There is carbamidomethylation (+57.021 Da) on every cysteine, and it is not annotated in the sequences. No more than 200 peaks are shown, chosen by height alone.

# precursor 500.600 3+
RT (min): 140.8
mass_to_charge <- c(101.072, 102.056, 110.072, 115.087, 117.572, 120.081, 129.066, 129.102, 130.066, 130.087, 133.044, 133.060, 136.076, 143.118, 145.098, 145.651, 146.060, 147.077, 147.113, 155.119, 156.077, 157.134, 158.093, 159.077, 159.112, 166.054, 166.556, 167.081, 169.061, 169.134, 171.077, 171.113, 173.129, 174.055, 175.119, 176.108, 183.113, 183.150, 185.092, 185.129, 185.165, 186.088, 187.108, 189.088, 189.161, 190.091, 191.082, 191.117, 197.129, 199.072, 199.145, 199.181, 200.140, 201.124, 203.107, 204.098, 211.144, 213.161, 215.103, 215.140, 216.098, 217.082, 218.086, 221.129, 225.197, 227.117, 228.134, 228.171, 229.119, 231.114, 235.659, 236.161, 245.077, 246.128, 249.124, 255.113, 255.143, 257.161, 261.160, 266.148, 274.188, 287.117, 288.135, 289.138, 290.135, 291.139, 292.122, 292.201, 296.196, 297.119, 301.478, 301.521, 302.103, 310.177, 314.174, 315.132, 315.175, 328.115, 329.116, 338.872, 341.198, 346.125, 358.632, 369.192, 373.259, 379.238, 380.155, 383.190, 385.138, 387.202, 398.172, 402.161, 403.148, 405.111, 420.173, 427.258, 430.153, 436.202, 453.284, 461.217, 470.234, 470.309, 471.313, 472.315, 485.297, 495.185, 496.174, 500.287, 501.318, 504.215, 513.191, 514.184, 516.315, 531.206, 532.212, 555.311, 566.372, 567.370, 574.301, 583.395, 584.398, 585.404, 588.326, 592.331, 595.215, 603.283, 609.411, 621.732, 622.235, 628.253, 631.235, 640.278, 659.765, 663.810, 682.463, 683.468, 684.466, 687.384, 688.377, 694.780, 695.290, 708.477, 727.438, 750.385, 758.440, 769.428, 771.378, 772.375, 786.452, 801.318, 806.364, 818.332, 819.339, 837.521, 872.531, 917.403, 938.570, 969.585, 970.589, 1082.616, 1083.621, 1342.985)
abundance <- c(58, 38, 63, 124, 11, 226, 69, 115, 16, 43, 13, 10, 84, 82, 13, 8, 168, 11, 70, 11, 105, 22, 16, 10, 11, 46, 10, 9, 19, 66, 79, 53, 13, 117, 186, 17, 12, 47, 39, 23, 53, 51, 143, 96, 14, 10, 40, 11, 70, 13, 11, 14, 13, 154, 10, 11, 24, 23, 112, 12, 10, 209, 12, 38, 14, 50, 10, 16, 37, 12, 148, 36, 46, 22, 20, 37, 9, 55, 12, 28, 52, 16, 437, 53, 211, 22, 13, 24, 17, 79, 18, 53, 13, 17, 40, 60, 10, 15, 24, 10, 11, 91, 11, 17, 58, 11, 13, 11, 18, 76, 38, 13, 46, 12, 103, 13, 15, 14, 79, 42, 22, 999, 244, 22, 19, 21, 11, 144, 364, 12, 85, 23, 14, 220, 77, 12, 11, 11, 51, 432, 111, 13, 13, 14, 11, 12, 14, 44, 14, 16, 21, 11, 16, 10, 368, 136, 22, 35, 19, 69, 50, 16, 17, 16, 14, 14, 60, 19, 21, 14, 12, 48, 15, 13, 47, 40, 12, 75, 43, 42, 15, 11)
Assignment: TDEGQPW(+3.99)VLPVVR 90%
Mods: oxidation to kynurenine on W7; Formula: C67H106N18O21; Monoisotopic mass: 1498.7780 Da; Bond coverage: 11 of 12; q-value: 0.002; Protein: Aspartate aminotransferase, cytoplasmic (GOT1, P00504); Position in protein: 42-54; Species: Gallus gallus; Stretches of unproven order: T1-D2
Ion assignments:
470.309,y_4
288.135,internal PW(+3.99)
583.395,y_5
682.463,y_6
471.313,y_4 isotope
531.206,b_5
217.082,b_2
175.119,y_1
235.659,y_4++
500.287,internal PW(+3.99)VL
683.468,y_6 isotope
584.398,y_5 isotope
189.088,a_2
346.125,b_3
513.191,b_5-H2O
453.284,y_4-NH3
297.119,internal EGQ-H2O
532.212,b_5 isotope
387.202,internal PW(+3.99)V
969.585,y_8
197.129,internal PV
169.134,internal PV-CO
315.132,internal EGQ
373.259,y_3
101.072,Imm-Q
257.161,y_2-NH3
185.165,internal VL-CO
289.138,internal PW(+3.99) isotope
274.188,y_2
186.088,internal GQ
818.332,b_7
872.531,y_7
183.150,internal LP-CO
403.148,b_4
245.077,internal DE
970.589,y_8 isotope
917.403,b_8
102.056,Imm-E
236.161,y_4++ isotope
211.144,internal LP
292.201,y_5++
514.184,b_5-NH3
213.161,internal VL
684.466,y_6 2nd isotope
472.315,y_4 2nd isotope
485.297,y_8++
385.138,b_4-H2O
296.196,internal PVV
628.253,b_6
158.093,y_1-NH3
328.115,b_3-H2O
819.339,b_7 isotope
199.072,b_2-H2O
585.404,y_5 2nd isotope
218.086,b_2 isotope
199.145,internal VV
566.372,y_5-NH3
190.091,a_2 isotope

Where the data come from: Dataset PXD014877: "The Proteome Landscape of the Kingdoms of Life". Recorded for this sample: organism: Gallus gallus; fraction: high-pH fraction 7. Proteins were cut into peptides with trypsin. Instrument used: Q Exactive. Fragmentation used: HCD.